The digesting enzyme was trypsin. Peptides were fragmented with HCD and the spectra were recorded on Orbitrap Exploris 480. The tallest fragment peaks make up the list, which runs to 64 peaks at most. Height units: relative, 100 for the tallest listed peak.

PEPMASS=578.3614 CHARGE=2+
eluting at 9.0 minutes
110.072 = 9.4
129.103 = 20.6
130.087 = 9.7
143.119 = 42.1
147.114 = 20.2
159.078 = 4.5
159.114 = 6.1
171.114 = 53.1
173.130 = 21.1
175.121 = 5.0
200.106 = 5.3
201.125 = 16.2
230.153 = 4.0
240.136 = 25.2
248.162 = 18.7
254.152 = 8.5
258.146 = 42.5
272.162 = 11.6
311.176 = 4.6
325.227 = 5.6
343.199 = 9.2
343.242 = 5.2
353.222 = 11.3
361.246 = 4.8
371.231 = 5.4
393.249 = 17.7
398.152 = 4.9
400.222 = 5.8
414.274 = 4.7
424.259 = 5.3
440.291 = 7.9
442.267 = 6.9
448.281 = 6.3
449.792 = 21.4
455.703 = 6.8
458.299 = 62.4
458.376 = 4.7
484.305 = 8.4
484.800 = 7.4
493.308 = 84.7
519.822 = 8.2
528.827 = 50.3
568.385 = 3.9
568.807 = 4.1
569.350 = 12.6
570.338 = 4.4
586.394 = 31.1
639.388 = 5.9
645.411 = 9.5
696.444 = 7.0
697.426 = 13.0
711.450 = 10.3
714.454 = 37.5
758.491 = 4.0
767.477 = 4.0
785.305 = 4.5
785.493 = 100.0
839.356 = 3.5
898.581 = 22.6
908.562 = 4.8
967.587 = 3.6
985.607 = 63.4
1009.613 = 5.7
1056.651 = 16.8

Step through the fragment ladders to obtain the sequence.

Converting the precursor at m/z 578.3614 (2+) to neutral mass gives 1154.708 Da.

y ions read from the C-terminal end; the starting point is water plus a proton (19.018):
y1 147.114: +128.096 = K
y2 248.162: +101.048 = T
y3 361.246: +113.084 = L/I
y4 458.299: +97.053 = P
y5 586.394: +128.095 = K
y6 714.454: +128.060 = Q
y7 785.493: +71.039 = A
y8 898.581: +113.088 = L/I
y9 985.607: +87.026 = S
y10 1056.651: +71.044 = A
From the last y ion to the whole peptide (MH+): 99.06 = V

For the b series, read from the N-terminus and start from a proton (1.007):
b2 171.114: +170.107 = a gap consistent with A + V, or G + L/I
b3 258.146: +87.032 = S
b4 371.231: +113.085 = L/I
b5 442.267: +71.036 = A
b ion 908.562: +466.295 = residues not identified by this step
b ion 1009.613: +101.051 = T
Remainder from the last b ion to MH+ minus water: 128.09 = K

The matched peptide is VASLAQKPLTK, calculated mass 1154.702 Da. Telling L from I takes more than these masses.

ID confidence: 99%
Matched peaks:
129.103  y1-H2O
130.087  y1-NH3
143.119  a2
147.114  y1
159.078  int. AS
171.114  b2
173.130  int. SL-CO
200.106  int. AQ
201.125  int. SL
230.153  a3
240.136  b3-H2O
248.162  y2
254.152  int. ASL-H2O
258.146  b3
272.162  int. ASL
343.199  int. ASLA
353.222  b4-H2O
361.246  y3
371.231  b4
393.249  y7(2+)
400.222  int. SLAQ
414.274  a5
424.259  b5-H2O
440.291  y4-H2O
442.267  b5
449.792  y8(2+)
458.299  y4
484.305  y9-H2O(2+)
484.800  y9-NH3(2+)
493.308  y9(2+)
519.822  y10-H2O(2+)
528.827  y10(2+)
568.385  y5-H2O
569.350  precursor-H2O(2+)
586.394  y5
696.444  y6-H2O
697.426  y6-NH3
714.454  y6
767.477  y7-H2O
785.493  y7
898.581  y8
908.562  b9
985.607  y9
1009.613  b10
1056.651  y10